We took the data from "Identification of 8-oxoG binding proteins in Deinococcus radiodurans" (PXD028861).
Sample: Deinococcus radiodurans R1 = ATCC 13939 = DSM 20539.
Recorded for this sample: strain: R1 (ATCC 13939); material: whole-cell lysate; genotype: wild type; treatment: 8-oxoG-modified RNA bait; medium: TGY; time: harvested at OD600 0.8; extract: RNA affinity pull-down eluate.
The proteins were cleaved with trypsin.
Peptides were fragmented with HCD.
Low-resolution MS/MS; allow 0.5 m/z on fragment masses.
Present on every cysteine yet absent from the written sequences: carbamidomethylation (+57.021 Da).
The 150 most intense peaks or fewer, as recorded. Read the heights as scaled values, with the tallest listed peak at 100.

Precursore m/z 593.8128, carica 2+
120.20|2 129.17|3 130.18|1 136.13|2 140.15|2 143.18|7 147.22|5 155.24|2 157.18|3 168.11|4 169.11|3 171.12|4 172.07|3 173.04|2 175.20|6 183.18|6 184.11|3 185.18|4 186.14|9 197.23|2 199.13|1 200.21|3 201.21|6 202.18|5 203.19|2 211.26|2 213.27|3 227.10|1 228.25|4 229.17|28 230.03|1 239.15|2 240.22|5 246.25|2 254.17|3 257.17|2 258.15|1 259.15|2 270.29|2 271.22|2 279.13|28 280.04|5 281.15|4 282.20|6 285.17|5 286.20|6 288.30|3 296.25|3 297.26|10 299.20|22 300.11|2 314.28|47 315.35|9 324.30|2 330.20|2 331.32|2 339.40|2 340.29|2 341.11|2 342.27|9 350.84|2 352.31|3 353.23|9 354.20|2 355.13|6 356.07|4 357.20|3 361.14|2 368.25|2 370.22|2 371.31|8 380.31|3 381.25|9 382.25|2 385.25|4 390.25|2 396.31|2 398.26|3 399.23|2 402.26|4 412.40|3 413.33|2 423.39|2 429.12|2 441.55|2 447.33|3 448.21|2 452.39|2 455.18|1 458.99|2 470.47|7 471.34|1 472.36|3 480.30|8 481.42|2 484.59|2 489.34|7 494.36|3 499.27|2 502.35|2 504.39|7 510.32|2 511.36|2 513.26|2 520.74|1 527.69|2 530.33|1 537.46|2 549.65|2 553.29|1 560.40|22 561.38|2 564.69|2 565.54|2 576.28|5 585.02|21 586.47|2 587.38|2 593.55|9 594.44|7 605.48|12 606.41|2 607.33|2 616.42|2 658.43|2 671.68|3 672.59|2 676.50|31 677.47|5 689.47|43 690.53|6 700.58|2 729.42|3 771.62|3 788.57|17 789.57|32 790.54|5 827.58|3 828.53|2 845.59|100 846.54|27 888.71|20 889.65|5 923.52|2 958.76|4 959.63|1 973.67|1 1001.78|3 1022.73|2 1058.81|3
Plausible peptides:
1. GGGGIGVEASNLR	secure
PTMs: none
Mass error: +0.7 ppm
Intensity explained: 44%
Bonds covered: 9 of 12
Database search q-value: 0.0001
Protein: Ribonucleoside-diphosphate reductase (DR_B0108, Q9RZL7)
Taxon: Deinococcus radiodurans
Neutral mass: 1185.611 Da
Residues the ladder does not order: none
Annotated peaks: 157.18 -> y1-H2O, 175.20 -> y1, 201.21 -> a4, 229.17 -> b4, 288.30 -> y2, 314.28 -> a5, 324.30 -> b5-H2O, 342.27 -> b5, 371.31 -> a6, 381.25 -> b6-H2O, 382.25 -> b6-H2O M+1, 402.26 -> y3, 472.36 -> y4-NH3, 480.30 -> b7-H2O, 481.42 -> b7-H2O M+1, 489.34 -> y4, 560.40 -> y5, 561.38 -> y5 M+1, 585.02 -> p-H2O^2, 689.47 -> y6, 690.53 -> y6 M+1, 788.57 -> y7, 827.58 -> y8-H2O, 845.59 -> y8, 846.54 -> y8 M+1